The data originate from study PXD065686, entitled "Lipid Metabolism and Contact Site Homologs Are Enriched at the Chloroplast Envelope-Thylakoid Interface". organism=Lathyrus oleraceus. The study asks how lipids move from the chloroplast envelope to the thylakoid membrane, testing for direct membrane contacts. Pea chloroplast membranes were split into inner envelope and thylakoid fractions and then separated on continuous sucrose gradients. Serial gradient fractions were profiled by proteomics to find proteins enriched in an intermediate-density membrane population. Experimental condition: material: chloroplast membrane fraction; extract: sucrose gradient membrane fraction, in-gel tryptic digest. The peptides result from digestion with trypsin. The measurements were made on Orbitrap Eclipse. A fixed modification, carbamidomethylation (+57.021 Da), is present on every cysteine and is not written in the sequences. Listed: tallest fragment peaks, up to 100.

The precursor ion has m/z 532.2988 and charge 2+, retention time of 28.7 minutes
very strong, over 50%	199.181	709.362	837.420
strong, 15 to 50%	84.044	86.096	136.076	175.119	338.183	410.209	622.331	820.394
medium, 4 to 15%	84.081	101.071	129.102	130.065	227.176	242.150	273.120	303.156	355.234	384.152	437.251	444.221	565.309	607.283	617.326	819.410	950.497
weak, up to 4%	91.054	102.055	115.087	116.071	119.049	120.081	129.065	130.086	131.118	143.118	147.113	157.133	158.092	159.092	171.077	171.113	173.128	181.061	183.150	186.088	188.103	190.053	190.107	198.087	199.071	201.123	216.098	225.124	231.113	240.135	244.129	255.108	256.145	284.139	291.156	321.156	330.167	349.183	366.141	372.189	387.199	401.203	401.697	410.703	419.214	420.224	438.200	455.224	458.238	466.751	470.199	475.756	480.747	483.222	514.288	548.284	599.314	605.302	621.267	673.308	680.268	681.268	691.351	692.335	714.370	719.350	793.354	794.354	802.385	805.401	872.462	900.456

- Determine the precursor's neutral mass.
  Multiplying (m/z − 1.00728) by 2 gives a neutral mass of 1062.583 Da.

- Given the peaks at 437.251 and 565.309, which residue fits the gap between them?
  Spacing 128.058 -> glutamine (Q), residue mass 128.059.

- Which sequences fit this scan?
  LLQSGQVYR [99%]

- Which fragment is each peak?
  y7 = 837.420, y6 = 709.362, a2 = 199.181, Imm-L/I = 86.096, y7-H2O 2+ = 410.209, y5 = 622.331, y7-NH3 = 820.394, Imm-Y = 136.076, Imm-Q-NH3 = 84.044, y1 = 175.119, y2 = 338.183, b2 = 227.176, Imm-Q = 101.071, y3 = 437.251, y8 = 950.497, y7-H2O = 819.410, int LQ = 242.150, int QSG = 273.120, y5-NH3 2+ = 303.156, b3 = 355.234, y4 = 565.309, y2-NH3 = 321.156, int QS = 216.098, y7 2+ = 419.214, y6-H2O = 691.351, y7-NH3 2+ = 410.703, y5-NH3 = 605.302, int GQ = 186.088, y4-NH3 = 548.284, y1-NH3 = 158.092, int QS-H2O = 198.087, y6-NH3 = 692.335, y3-NH3 = 420.224, y8 2+ = 475.756, int SGQV = 372.189, y8-H2O 2+ = 466.751, int QS-CO = 188.103, int QSG-H2O = 255.108